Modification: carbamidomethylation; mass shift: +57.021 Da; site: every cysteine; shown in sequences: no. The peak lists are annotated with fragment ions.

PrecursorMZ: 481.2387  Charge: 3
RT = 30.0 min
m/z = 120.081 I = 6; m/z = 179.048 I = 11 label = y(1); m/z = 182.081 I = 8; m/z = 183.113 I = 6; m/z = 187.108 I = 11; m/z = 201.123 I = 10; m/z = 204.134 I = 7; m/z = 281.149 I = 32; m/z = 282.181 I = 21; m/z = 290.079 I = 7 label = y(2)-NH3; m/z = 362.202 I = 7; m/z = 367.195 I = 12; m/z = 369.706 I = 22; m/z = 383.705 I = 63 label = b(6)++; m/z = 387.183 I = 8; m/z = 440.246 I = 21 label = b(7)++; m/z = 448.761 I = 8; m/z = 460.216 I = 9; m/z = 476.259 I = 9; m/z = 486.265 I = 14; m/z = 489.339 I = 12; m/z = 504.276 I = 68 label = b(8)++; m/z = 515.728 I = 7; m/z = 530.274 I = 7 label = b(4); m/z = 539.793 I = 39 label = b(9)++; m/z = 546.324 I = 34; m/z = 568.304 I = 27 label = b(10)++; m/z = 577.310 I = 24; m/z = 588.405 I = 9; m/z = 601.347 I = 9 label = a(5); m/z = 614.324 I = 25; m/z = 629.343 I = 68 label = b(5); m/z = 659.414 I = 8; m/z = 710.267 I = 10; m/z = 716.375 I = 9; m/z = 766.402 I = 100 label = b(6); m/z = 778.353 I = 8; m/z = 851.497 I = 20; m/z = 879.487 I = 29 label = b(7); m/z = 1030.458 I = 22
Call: MREIVHLQAGQC, 50%; MREIVHIQAGQC, 50%

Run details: This sample is of Bos taurus origin. Recorded for this sample: material: purified brain tubulin; treatment: none (purified tubulin). Proteins were subjected to digestion with trypsin. Which instrument? Q Exactive HF.